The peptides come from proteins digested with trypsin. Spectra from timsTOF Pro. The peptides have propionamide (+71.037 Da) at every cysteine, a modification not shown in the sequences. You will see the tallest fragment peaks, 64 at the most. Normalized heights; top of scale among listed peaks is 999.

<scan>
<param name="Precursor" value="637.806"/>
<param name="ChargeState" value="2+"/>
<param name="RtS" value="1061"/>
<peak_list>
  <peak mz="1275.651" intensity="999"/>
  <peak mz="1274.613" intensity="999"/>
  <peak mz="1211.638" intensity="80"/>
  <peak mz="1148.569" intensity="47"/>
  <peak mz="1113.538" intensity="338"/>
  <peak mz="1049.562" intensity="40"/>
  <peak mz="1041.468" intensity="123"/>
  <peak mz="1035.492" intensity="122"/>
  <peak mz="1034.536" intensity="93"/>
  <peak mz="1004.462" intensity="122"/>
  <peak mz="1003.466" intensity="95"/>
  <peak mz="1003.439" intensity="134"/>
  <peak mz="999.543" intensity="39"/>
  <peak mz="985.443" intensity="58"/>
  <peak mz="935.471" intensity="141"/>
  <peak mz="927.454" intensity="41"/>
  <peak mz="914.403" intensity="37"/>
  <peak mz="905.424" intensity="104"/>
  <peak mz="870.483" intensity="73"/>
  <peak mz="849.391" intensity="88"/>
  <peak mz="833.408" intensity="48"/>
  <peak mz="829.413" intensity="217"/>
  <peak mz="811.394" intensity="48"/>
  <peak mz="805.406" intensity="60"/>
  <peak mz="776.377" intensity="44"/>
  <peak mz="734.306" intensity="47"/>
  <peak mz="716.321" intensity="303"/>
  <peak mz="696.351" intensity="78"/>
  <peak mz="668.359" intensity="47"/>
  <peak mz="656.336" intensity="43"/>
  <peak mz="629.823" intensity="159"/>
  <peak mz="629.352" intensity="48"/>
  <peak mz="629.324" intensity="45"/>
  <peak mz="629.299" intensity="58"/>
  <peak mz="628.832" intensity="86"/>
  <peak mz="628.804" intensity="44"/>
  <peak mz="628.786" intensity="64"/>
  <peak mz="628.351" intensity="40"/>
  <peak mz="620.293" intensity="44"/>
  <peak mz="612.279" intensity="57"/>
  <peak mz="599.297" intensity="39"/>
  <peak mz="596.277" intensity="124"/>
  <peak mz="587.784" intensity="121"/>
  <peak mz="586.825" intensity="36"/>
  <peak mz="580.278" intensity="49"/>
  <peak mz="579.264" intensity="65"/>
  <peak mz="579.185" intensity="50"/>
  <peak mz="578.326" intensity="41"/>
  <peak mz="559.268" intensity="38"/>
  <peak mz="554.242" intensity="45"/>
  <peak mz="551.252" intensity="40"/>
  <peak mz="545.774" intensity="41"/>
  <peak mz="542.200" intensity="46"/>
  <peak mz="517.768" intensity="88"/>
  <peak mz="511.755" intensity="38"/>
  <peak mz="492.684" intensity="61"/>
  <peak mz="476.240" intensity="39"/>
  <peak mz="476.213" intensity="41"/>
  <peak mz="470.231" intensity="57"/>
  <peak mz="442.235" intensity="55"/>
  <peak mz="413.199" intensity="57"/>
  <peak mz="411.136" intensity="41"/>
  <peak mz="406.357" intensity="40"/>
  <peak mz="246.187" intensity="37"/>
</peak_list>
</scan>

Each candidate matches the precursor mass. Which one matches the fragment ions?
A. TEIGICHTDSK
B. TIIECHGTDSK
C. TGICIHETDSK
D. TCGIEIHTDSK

C
Looking at matched b and y ions, we get 2 for A, 2 for B, 7 for C and 3 for D.

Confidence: confident, 99%
Fragment annotation: 579.264 (y(5)+) | 716.321 (y(6)+) | 829.413 (y(7)+) | 1003.439 (y(8)+) | 696.351 (b(6)+) | 413.199 (b(7)++) | 1041.468 (b(9)+) | 811.394 (y(7)-H2O+) | 985.443 (y(8)-H2O+) | 668.359 (a(6)+) | 628.804 (parent-H2O++) | 629.299 (parent-NH3++) | 1274.613 (parent+)